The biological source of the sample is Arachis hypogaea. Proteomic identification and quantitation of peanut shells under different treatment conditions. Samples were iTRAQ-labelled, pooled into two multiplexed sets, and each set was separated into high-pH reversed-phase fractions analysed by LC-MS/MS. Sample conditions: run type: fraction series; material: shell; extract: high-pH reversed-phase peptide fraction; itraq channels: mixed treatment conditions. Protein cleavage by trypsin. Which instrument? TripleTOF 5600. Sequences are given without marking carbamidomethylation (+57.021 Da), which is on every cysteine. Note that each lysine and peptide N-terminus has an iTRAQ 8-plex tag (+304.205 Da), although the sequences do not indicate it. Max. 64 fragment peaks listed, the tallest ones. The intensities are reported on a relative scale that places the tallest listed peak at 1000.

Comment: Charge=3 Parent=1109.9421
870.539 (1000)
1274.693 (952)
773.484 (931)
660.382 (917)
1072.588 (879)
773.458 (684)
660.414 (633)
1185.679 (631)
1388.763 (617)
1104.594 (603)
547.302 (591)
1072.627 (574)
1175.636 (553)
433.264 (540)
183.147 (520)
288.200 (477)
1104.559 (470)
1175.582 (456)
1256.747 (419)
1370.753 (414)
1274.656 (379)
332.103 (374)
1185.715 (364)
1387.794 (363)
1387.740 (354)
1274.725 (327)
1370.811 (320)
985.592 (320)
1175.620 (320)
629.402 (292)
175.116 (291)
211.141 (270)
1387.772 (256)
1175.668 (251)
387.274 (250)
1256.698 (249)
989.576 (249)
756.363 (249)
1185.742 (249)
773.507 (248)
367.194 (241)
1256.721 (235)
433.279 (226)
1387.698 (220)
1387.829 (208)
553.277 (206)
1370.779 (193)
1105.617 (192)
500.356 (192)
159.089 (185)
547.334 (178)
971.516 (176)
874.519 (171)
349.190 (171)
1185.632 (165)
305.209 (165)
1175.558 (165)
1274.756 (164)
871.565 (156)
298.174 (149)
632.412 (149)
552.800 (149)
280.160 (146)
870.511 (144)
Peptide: QNLITDDAVLPLSSWNALSDLQELVLR (prob. 99%)
PTMs: only the fixed ones | Formula: C141[13C]7H243N38[15N]O47 | Theoretical neutral mass: 3326.8029 Da | Precursor error: +0.5 ppm | Intensity explained: 40% | Cleavages seen: 18 of 26 | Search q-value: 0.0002 | Neutral mass: 3326.804 Da | Order not fixed by the main ion series: N2-I4, P11-W15, S19-D20, L21-Q22
Peak annotations:
175.116: y1
288.200: y2
387.274: y3
500.356: y4
629.402: y5
870.539: y7
1072.588: y9
1185.679: y10
1256.721: y11
1370.753: y12
433.264: b1
773.484: b4
874.519: b5
989.576: b6
1104.594: b7
1175.620: b8
1274.693: b9
1387.772: b10
1256.698: b9-H2O
632.412: a3
298.174: int(PLS)